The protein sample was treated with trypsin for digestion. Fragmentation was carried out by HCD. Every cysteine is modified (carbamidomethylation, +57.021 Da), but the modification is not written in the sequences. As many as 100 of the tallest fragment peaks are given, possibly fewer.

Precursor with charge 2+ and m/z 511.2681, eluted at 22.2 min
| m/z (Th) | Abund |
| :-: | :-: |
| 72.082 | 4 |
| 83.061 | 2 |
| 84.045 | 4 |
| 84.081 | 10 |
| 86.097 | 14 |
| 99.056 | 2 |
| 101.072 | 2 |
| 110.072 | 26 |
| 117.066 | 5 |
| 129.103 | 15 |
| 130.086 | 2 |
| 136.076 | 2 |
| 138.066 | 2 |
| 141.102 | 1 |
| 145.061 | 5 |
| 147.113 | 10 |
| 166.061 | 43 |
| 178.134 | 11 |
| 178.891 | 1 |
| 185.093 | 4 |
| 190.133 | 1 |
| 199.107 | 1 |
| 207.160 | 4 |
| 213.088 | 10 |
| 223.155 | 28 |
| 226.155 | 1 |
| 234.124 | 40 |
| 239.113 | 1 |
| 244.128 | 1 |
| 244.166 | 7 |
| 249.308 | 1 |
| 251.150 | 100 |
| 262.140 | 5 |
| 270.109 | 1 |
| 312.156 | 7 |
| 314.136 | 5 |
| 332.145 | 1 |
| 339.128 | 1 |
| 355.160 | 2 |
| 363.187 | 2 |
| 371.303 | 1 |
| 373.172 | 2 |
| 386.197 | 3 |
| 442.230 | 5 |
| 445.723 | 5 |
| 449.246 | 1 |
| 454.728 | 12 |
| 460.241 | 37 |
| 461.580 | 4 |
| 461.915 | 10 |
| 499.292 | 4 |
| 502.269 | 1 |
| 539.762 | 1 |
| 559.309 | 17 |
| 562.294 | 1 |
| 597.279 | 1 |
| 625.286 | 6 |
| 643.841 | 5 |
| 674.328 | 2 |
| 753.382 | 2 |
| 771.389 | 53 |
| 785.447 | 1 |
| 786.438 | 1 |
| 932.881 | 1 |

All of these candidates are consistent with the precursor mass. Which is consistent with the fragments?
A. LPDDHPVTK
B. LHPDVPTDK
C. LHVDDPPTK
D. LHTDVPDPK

Candidate B: LHPDVPTDK. Totals of matched b and y ions: 2 for A, 10 for B, 5 for C and 6 for D.

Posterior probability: 99%
What each peak is: 251.150: b2 | 771.389: y7 | 460.241: y4 | 223.155: a2 | 110.072: imm H | 559.309: y5 | 129.103: y1-18 | 86.097: imm L/I | 454.728: y8^2 | 84.081: imm K-17 | 213.088: int PD | 147.113: y1 | 312.156: int PDV | 625.286: int PDVPTD | 314.136: int PTD | 442.230: y4-18 | 445.723: y8-18^2 | 262.140: y2 | 72.082: imm V | 185.093: int PD-28 | 386.197: y7^2 | 753.382: y7-18 | 130.086: y1-17 | 363.187: y3 | 502.269: precursor-18^2 | 562.294: b5 | 244.128: y2-18 | 199.107: int PT